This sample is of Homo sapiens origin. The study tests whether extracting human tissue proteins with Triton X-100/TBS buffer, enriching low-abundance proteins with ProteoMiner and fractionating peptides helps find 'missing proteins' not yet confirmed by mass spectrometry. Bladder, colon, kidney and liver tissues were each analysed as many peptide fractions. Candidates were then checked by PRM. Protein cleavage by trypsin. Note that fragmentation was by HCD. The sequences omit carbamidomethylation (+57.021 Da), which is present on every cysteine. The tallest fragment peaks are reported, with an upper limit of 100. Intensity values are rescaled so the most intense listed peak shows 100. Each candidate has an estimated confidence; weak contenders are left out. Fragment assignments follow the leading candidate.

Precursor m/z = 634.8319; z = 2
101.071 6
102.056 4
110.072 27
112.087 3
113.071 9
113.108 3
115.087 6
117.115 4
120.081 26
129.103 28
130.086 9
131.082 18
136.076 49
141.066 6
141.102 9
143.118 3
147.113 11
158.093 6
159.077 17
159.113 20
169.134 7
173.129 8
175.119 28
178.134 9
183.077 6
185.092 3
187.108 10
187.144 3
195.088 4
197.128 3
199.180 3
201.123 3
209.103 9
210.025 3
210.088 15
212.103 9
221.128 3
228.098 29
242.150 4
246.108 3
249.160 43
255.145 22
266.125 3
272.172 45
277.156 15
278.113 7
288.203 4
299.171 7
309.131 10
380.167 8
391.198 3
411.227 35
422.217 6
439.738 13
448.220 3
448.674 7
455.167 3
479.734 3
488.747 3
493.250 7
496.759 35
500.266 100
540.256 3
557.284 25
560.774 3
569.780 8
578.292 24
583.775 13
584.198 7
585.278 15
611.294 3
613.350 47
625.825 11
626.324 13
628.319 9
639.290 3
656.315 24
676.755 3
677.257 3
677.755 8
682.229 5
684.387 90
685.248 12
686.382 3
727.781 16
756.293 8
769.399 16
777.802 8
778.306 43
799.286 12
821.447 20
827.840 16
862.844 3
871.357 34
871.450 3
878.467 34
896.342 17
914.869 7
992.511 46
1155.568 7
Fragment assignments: 110.072 -> Imm-H | 112.087 -> Imm-R-NH3 | 136.076 -> Imm-Y | 158.093 -> y1-NH3 | 175.119 -> y1 | 195.088 -> internal-GH | 209.103 -> internal-HA | 249.160 -> a2 | 255.145 -> y2-NH3 | 266.125 -> internal-GHA | 272.172 -> y2 | 277.156 -> b2 | 278.113 -> internal-YN | 309.131 -> internal-NGH | 380.167 -> internal-NGHA | 391.198 -> b3 | 411.227 -> y7²⁺ | 439.738 -> y8²⁺ | 448.220 -> b4 | 496.759 -> y9²⁺ | 500.266 -> y4 | 557.284 -> a5 | 569.780 -> y10-NH3²⁺ | 578.292 -> y10²⁺ | 585.278 -> b5 | 613.350 -> y5 | 625.825 -> precursor-H2O²⁺ | 626.324 -> precursor-NH3²⁺ | 628.319 -> a6 | 639.290 -> b6-NH3 | 656.315 -> b6 | 684.387 -> y6 | 769.399 -> b7 | 821.447 -> y7 | 878.467 -> y8 | 992.511 -> y9 | 1155.568 -> y10
Best candidate: LYNGHALPMPR
Chance of being right: 99%
Modified residues: none
Calculated monoisotopic mass: 1267.6496 Da
Intensity explained: 60%
Bonds covered: 9 of 10
From protein: Peroxidasin homolog (PXDN, Q92626)
Taxon: Homo sapiens